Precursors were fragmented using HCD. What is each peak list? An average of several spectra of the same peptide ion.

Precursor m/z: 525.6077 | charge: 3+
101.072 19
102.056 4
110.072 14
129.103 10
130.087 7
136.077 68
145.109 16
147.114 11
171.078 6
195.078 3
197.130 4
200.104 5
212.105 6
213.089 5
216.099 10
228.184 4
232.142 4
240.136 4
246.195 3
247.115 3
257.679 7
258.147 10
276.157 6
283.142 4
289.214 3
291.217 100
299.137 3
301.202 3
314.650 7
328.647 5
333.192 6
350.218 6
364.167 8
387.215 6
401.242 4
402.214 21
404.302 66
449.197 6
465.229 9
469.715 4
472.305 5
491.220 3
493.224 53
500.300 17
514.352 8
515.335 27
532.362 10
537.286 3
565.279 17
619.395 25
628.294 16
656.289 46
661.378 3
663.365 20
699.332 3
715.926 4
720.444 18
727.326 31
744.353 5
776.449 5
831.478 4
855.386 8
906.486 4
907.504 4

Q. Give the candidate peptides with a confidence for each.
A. (itraq4)-STC(cam)YAQTSQIK(itraq4) - 0.99

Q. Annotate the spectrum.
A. y1 291.217, y2 404.302, y3 532.362, y4 619.395, y5 720.444, b1 232.142, b2 333.192, b3 493.224, b4 656.289, b5 727.326, b6 855.386, y3-H2O 514.352, y3-NH3 515.335, y6-NH3 831.478, a3 465.229, a4 628.294, a5 699.332, int. AQ 200.104, int. SQ 216.099, Q immonium 101.072, Y immonium 136.077, tag ion 145.109